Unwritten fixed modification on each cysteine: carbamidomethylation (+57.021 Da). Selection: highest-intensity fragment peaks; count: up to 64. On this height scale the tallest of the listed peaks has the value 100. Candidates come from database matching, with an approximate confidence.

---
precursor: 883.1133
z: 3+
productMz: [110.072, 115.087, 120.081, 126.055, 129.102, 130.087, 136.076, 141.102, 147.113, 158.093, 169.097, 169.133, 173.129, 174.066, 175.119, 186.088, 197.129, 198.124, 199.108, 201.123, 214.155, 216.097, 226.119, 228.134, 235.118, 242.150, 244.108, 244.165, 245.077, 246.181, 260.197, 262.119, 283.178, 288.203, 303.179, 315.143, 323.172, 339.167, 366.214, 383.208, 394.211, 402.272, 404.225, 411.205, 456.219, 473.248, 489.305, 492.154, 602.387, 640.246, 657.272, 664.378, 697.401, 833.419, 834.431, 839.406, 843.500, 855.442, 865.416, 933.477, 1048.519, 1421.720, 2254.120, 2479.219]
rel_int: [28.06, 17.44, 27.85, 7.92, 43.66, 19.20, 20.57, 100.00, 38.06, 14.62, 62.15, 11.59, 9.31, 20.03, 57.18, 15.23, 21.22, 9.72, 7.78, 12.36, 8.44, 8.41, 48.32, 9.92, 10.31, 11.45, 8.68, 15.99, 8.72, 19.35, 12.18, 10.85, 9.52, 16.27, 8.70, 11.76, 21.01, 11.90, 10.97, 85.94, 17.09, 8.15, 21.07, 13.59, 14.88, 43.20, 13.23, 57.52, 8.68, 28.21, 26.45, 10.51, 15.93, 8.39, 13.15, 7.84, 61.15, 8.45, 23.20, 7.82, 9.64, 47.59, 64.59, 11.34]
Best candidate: APPQPVTVDSPHPYIDDTDISGVVK
Estimated confidence: fairly confident, 90%
Modified residues: none | Formula: C118H183N29O40 | Monoisotopic mass: 2646.3177 Da | Mass error: +0.1 ppm | Intensity explained: 42% | Precursor neutral mass: 2646.318 Da
Ions assigned:
imm. H: 110.072
y(1)-18: 129.102
y(1)-17: 130.087
imm. Y: 136.076
a(2): 141.102
y(1): 147.113
b(2): 169.097
y(3)(2+): 173.129
y(2): 246.181
int. PPQ: 323.172
a(4): 366.214
b(4): 394.211
y(4): 402.272
b(5)-18: 473.248
y(5): 489.305
y(6): 602.387
y(10): 1048.519
y(13): 1421.720
y(21): 2254.120
y(23): 2479.219

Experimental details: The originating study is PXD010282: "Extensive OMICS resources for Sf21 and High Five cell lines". Species in the dataset: Spodoptera frugiperda and Trichoplusia ni. The sample: strain: Sf21; material: cells; extract: tryptic peptides, high pH reversed-phase prefractionated; method: MaxQuant Andromeda peak list, HCD FTMS. The digesting enzyme was trypsin. The software merged each recognised isotope cluster into one peak at charge 1.